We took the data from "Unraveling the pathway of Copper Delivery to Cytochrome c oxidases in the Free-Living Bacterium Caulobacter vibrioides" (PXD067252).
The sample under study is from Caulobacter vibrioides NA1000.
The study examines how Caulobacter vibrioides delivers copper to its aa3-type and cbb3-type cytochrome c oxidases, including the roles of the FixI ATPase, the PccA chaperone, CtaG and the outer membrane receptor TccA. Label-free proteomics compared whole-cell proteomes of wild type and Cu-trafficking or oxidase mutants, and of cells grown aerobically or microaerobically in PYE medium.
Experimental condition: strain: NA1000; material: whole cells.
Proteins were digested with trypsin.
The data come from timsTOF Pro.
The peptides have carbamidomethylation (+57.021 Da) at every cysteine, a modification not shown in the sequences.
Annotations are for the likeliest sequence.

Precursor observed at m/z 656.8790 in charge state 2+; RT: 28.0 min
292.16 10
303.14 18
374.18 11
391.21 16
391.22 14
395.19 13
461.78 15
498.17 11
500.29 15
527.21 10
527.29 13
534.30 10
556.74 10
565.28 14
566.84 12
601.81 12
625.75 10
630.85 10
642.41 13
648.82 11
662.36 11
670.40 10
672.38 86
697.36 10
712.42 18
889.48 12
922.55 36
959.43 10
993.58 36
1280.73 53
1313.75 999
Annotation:
  672.38 b6
  922.55 y9
  993.58 y10
  712.42 y7
  303.14 b2-NH3
  391.21 b3
  461.78 y9(2+)
  527.29 y5-NH3
  566.84 y11-NH3(2+)
  374.18 b3-NH3
  534.30 b10(2+)
Likeliest peptide: YRAPLAPNIAAR (confidence 0.75) / YRAPLAPNLAAR (confidence 0.15)
These differ only by I and L, which have the same mass.